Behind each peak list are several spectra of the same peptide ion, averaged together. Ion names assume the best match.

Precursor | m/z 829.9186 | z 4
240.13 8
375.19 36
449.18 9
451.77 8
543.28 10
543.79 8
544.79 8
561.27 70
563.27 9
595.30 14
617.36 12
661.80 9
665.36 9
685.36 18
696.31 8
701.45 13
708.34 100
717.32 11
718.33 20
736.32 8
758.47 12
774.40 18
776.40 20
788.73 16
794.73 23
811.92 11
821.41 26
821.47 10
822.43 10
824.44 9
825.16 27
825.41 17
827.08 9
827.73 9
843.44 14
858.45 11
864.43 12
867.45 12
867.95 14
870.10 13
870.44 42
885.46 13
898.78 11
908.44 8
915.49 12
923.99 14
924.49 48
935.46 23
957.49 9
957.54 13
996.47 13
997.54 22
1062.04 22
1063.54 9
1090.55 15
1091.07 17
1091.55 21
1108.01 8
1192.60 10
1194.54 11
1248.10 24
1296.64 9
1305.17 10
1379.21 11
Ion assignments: {"b2-H2O": 240.13, "y3": 375.19, "b9^2+": 543.28, "b9^2+ 13C": 543.79, "y4": 561.27, "b5": 617.36, "b17^3+": 665.36, "y5": 708.34, "b13^2+": 774.40, "b21^3+": 794.73, "y6": 821.41, "y6 13C": 822.43, "y21^3+": 825.41, "b7": 843.44, "b15-H2O^2+": 858.45, "b15^2+": 867.45, "b15^2+ 13C": 867.95, "b23^3+": 870.44, "b16-NH3^2+": 915.49, "b16^2+": 923.99, "y7": 935.46, "b17^2+": 997.54, "b18^2+": 1062.04, "y27^3+": 1063.54, "b19^2+": 1090.55, "b19^2+ 13C": 1091.07, "y19-NH3^2+": 1108.01, "y10": 1194.54, "b23-NH3^2+": 1296.64, "b23^2+": 1305.17}
Best candidate: KEFVLPEIEPDHIVSLFEGN(deam)SNLFWAER, 0.95
Modified residues: deamidation on N20
Cleavages seen: 15 of 27
Order not shown by the fragments: E2-L5, P6-E7, I8-E9, P10-I13, V14-S15, N20-S21, A26-R28

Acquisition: Organism(s): Zea mays. The spectra were recorded with CID fragmentation.